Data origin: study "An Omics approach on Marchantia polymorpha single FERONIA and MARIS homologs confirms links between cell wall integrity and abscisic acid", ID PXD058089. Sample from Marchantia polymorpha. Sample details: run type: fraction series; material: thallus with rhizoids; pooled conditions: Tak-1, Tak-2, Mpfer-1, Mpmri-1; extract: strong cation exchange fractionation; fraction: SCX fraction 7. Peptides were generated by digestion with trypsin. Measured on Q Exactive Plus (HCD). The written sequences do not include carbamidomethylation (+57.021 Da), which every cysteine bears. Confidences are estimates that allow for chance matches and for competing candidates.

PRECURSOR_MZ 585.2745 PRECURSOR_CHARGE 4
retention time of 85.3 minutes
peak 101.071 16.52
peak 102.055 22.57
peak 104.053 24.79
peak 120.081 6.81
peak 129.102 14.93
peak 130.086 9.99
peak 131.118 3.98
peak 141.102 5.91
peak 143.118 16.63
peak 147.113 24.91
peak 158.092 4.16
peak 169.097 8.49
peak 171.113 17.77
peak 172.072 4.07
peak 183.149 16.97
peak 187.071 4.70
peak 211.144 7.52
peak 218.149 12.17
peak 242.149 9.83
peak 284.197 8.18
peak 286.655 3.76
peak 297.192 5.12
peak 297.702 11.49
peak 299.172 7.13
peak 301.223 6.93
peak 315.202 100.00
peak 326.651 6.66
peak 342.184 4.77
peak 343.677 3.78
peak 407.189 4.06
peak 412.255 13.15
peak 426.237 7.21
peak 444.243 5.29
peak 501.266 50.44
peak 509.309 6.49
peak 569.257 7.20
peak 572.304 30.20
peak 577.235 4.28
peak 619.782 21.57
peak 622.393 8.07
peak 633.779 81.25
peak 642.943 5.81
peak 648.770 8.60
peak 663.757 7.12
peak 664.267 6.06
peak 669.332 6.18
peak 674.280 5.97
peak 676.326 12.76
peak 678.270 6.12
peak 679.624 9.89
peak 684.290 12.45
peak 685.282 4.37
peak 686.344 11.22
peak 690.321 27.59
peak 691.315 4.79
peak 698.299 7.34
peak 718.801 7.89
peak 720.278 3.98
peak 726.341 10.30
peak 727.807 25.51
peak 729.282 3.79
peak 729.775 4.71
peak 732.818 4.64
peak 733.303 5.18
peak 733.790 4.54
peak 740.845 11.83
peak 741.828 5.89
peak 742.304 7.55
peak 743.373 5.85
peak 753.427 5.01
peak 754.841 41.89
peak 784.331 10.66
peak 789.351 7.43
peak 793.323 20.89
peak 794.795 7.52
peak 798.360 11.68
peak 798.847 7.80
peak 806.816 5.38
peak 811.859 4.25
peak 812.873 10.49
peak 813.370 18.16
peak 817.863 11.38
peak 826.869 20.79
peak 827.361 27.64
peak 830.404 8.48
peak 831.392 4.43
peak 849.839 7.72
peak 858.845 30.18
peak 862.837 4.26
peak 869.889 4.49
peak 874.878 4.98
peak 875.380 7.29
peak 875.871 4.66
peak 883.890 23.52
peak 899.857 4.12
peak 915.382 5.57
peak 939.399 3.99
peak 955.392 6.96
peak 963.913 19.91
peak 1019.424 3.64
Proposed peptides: {"LGIQPIMMSAGELESGNAGEPAK and a calcium ion in place of two protons (+37.947 Da), position not fixed by the fragments": "probable, 90%"}
Peak labels: y(1) at 147.113, y(2) at 218.149, y(3) at 315.202, y(4) at 444.243, y(5) at 501.266, y(6) at 572.304, y(6)^2+ at 286.655, y(7) at 686.344, y(7)^2+ at 343.677, y(8) at 743.373, y(9) at 830.404, y(13)^2+ at 648.770, y(14)^2+ at 684.290, y(15)^2+ at 727.807, y(16)^2+ at 793.323, y(17)^2+ at 858.845, y(18)^2+ at 915.382, y(19)^2+ at 963.913, b(2) at 171.113, b(3) at 284.197, b(4) at 412.255, b(5) at 509.309, b(6) at 622.393, b(7) at 753.427, y(1)-H2O at 129.102, y(1)-NH3 at 130.086, y(3)-H2O at 297.192, y(4)-H2O at 426.237, y(8)-NH3 at 726.341, y(9)-NH3 at 813.370, y(9)-NH3^2+ at 407.189, y(15)-H2O^2+ at 718.801, y(17)-H2O^2+ at 849.839, y(20)-NH3^2+ at 1019.424, a(2) at 143.118, int. PA-CO at 141.102, int. PA at 169.097, int. GN at 172.072, int. PI-CO at 183.149, int. GE at 187.071, int. PI at 211.144, int. IQ at 242.149, int. GIQ at 299.172, int. PIM at 342.184, Q immonium at 101.071, E immonium at 102.055, M immonium at 104.053